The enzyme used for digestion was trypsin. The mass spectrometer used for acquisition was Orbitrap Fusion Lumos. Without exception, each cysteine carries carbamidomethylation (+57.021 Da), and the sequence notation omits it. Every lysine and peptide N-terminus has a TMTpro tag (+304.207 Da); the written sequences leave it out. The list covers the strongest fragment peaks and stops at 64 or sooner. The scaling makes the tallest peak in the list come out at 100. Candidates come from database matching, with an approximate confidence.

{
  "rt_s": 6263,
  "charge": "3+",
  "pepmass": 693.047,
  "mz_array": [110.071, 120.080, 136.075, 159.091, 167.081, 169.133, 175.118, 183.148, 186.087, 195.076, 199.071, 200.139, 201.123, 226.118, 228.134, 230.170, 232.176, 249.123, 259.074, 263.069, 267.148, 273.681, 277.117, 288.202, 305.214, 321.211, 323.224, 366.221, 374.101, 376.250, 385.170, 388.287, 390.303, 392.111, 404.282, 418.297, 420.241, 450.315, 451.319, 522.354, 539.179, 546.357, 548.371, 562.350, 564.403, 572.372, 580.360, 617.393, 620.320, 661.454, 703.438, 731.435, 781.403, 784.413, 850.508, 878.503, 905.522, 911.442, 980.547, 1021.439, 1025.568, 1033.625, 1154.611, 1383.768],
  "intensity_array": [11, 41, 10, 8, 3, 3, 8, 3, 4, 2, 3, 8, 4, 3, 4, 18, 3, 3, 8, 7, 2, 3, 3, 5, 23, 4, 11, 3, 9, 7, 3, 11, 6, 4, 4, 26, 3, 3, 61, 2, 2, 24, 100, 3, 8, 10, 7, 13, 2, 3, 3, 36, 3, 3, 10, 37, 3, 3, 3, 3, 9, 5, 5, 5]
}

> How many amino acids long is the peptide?
The peptide is 12 residues long.

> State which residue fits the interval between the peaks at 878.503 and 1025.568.
Delta = 147.065; match: phenylalanine (F) (residue mass 147.068).

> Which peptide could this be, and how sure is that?
LQANFFEM(+15.99)DIPK (confidence 99%)

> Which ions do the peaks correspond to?
120.080 = F immonium | 186.087 = AN internal | 249.123 = FE-CO internal | 263.069 = M(+15.99)D internal | 277.117 = FE internal | 305.214 = intact tag | 374.101 = EM(+15.99)D-H2O internal | 390.303 = a1 | 392.111 = EM(+15.99)D internal | 418.297 = b1 | 451.319 = y1 | 539.179 = FEM(+15.99)D internal | 546.357 = b2 | 548.371 = y2 | 617.393 = b3 | 661.454 = y3 | 703.438 = a4 | 731.435 = b4 | 850.508 = a5 | 878.503 = b5 | 1025.568 = b6 | 1154.611 = b7

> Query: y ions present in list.
y1, y2 and y3.

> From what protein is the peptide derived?
Protein argonaute-2 (Ago2, Q8CJG0), residues 41 to 52.

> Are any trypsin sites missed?
Count: 0.

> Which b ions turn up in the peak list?
b1, b2, b3, b4, b5, b6 and b7.